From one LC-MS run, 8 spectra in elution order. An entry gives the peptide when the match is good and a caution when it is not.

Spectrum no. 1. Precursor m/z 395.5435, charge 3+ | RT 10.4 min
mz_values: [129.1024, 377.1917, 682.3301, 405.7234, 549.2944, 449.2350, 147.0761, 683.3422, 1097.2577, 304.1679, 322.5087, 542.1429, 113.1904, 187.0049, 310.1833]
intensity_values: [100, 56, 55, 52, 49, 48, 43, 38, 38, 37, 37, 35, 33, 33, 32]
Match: SSISKYEKDK (0.90)
Marked peaks:
682.3301  y(5)
405.7234  y(6)^2
449.2350  y(7)^2
549.2944  y(9)^2
129.1024  y(1)-H2O
147.0761  a(2)

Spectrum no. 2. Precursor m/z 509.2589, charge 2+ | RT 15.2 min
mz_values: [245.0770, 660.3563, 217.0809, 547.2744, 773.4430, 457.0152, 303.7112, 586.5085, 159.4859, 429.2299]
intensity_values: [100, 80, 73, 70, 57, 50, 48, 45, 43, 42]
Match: DELIAEAEK (0.90)
Marked peaks:
547.2744  y(5)
660.3563  y(6)
773.4430  y(7)
245.0770  b(2)
217.0809  a(2)

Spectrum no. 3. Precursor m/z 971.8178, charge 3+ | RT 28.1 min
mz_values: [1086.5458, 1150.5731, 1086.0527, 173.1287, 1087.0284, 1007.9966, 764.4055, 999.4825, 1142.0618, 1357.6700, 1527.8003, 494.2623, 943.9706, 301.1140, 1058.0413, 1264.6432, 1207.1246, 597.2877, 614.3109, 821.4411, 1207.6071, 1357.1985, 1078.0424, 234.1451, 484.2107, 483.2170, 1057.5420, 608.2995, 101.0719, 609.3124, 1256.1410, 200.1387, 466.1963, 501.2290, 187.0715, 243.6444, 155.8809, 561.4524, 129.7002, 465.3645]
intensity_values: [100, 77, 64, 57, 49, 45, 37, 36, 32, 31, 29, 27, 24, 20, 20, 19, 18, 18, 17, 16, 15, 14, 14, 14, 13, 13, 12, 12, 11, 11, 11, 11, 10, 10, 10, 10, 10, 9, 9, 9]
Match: TVGENIEGVQNMNPEVIRPVENPYSK (0.90)
Marked peaks:
234.1451  y(2)
494.2623  y(4)
608.2995  y(5)
1527.8003  y(13)
764.4055  y(13)^2
821.4411  y(14)^2
943.9706  y(16)^2
1007.9966  y(17)^2
1057.5420  y(18)^2
1086.0527  y(19)^2
1150.5731  y(20)^2
1207.1246  y(21)^2
501.2290  b(5)
614.3109  b(6)
999.4825  y(17)-NH3^2
1142.0618  y(20)-NH3^2
483.2170  b(5)-H2O
484.2107  b(5)-NH3
597.2877  b(6)-NH3
173.1287  a(2)
187.0715  internal GE
301.1140  internal GEN
101.0719  immonium Q
1058.0413  y(18)^2+i
1086.5458  y(19)^2+i

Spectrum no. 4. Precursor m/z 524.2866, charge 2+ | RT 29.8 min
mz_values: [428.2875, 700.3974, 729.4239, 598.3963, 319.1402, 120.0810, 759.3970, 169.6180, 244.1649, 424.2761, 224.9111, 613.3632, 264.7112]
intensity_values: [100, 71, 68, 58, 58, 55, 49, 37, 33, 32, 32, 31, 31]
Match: NGFMGIPIAK (0.90)
Marked peaks:
428.2875  y(4)
598.3963  y(6)
729.4239  y(7)
319.1402  b(3)
120.0810  immonium F

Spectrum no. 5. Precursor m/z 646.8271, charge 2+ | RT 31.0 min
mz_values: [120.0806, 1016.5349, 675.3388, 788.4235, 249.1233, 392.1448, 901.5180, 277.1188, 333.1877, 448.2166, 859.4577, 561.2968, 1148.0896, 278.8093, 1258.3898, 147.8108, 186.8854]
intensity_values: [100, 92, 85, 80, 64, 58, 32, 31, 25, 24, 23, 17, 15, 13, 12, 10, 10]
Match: FEDLLNLDSAR (0.99)
Marked peaks:
333.1877  y(3)
448.2166  y(4)
561.2968  y(5)
675.3388  y(6)
788.4235  y(7)
901.5180  y(8)
1016.5349  y(9)
277.1188  b(2)
392.1448  b(3)
249.1233  a(2)
120.0806  immonium F

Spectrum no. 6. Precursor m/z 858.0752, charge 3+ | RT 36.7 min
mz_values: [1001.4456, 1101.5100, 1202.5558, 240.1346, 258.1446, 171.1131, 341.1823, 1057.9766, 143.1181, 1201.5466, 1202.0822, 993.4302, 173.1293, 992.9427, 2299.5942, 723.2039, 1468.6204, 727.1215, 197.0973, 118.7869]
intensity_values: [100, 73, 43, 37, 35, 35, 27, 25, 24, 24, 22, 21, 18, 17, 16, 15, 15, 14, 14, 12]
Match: no confident match

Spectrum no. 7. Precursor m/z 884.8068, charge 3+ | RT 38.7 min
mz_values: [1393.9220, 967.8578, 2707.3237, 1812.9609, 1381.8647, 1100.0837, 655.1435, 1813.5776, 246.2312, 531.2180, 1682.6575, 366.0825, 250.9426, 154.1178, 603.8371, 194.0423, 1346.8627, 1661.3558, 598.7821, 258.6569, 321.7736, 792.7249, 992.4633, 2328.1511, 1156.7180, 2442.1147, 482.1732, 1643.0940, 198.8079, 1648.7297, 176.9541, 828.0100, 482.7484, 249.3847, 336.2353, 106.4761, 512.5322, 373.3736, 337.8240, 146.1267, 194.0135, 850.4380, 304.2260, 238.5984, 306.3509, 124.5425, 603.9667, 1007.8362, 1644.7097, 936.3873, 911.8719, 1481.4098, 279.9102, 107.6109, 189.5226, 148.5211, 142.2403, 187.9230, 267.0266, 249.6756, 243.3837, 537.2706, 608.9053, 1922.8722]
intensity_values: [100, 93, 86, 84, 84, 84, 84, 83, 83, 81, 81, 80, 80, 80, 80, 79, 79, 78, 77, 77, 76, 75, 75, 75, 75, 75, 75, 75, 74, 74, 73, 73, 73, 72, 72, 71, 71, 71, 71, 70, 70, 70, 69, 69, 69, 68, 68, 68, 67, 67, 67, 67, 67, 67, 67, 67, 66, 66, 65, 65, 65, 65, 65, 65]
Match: not identified

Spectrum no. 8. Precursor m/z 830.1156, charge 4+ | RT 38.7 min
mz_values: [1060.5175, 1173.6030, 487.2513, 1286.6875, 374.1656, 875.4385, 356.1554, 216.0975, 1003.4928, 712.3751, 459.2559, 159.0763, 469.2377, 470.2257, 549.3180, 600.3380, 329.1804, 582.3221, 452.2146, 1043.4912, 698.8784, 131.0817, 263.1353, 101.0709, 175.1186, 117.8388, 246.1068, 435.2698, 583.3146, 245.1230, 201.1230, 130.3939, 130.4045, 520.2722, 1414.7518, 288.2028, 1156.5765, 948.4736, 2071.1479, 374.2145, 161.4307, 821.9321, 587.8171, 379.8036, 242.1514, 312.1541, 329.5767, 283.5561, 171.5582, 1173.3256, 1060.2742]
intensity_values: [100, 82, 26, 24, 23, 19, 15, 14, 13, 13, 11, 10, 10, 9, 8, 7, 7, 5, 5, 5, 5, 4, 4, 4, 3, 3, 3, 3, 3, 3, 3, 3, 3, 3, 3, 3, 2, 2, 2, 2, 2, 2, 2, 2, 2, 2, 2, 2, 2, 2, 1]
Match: no peptide assigned
Seems to contain ions of: SASQIIGQYYNFLR (2+, m/z 830.43): b(2) 159.0763, y(1) 175.1186, b(3) 246.1068, y(2) 288.2028, b(4) 374.1656, y(3) 435.2698, b(5) 487.2513, y(4) 549.3180, b(6) 600.3380, y(5) 712.3751, y(6) 875.4385, b(9) 948.4736, y(7) 1003.4928, y(8) 1060.5175, y(9) 1173.6030, y(10) 1286.6875, y(11) 1414.7518

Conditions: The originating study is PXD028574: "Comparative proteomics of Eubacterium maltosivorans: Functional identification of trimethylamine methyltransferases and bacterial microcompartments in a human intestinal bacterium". Source organism: Eubacterium maltosivorans. Recorded for this sample: material: cells; medium: basal medium with 2.5 g/L peptone and 2.5 g/L yeast extract; treatment: choline; dose: 20 mM; time: late exponential phase. Protease for the digest: trypsin. MS/MS on Orbitrap Exploris 480, fragmentation by HCD.